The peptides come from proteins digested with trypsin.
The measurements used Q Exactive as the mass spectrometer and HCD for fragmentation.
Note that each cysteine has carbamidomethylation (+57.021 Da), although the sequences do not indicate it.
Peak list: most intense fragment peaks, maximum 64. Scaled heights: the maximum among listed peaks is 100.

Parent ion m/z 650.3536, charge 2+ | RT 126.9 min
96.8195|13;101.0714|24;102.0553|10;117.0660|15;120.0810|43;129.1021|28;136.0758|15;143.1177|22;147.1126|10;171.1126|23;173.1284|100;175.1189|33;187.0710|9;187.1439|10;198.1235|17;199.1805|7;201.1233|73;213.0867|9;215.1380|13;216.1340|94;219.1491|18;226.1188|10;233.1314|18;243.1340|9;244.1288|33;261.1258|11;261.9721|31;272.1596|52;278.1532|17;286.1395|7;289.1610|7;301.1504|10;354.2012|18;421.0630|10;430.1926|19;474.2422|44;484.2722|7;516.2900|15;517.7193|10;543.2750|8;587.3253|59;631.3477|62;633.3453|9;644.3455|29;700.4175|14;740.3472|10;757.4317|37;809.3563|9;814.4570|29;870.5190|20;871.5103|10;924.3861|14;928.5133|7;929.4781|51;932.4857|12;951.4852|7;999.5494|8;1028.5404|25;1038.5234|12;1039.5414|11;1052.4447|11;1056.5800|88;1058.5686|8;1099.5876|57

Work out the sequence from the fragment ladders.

Precursor (2+) at m/z 650.3536: neutral mass 1298.693 Da.

y-ion ladder, read starting at the C-terminus, from H2O plus a proton (19.018):
y1 175.1189: +156.1011 = R
y2 289.1610: +114.0421 = N
y4 474.2422: +185.0812 = a gap consistent with A + N, or G + Q
y5 587.3253: +113.0831 = L/I
y6 700.4175: +113.0922 = L/I
y7 814.4570: +114.0395 = N
y8 929.4781: +115.0211 = D
y9 1028.5404: +99.0623 = V
y10 1099.5876: +71.0472 = A
Subtracting the last y ion from MH+: 200.11 = a gap consistent with L/I + S, or T + V

Reading from the N-terminal end, the b series starts at a proton (1.007):
b2 201.1233: +200.1160 = a gap consistent with L/I + S, or T + V
b3 272.1596: +71.0363 = A

From these steps alone: (200.1160 Da)AVDNLL(185.0812 Da)NR. L is written for L/I.

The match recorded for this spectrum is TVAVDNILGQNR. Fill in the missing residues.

- TV: calculated 200.116, observed 200.1160
- GQ: calculated 185.080, observed 185.0812
Its calculated mass is 1298.694 Da, and the precursor gives 1298.693.

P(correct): 0.99
Ions assigned: 101.07 is imm Q; 173.13 is a2; 175.12 is y1; 201.12 is b2; 272.16 is b3; 286.14 is AVD internal; 289.16 is y2; 474.24 is y4; 587.33 is y5; 700.42 is y6; 814.46 is y7; 929.48 is y8; 1028.54 is y9; 1099.59 is y10